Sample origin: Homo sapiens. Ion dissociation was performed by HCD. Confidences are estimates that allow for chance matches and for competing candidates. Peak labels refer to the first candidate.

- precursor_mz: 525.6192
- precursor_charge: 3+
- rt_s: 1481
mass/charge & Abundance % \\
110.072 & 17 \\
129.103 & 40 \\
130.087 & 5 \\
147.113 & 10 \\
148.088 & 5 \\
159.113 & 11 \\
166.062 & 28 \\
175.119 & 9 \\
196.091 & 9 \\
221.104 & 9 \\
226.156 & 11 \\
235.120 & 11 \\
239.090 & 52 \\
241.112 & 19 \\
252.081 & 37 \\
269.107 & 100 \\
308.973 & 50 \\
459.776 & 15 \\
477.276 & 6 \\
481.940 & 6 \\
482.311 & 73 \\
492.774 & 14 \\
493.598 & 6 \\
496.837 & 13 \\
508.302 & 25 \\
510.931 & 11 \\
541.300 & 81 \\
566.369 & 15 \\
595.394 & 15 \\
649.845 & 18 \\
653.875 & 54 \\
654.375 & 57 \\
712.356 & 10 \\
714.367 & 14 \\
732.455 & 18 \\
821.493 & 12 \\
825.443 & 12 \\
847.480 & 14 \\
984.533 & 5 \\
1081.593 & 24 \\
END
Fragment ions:
y1	175.119
y4	482.311
y5	595.394
y6	732.455
y7	847.480
y8	984.533
y8(2+)	492.774
y9	1081.593
y9(2+)	541.300
y11(2+)	653.875
y12(3+)	481.940
b2	269.107
a2	241.112
int(PK)	226.156
int(HP)	235.120
int(PKPHDH)	712.356
imm. H	110.072
y11(2+) 13C	654.375
Peptide candidates:
1) MHPKPHDHIPLPR | high, 99%
Mods: none
Molecular formula: C71H111N23O16S
Mass error: +3.7 ppm
Share of listed intensity explained: 57%
Source protein: Beta-arrestin-2 (ARRB2, P32121)
Stretches of unproven order: P3-K4, P10-P12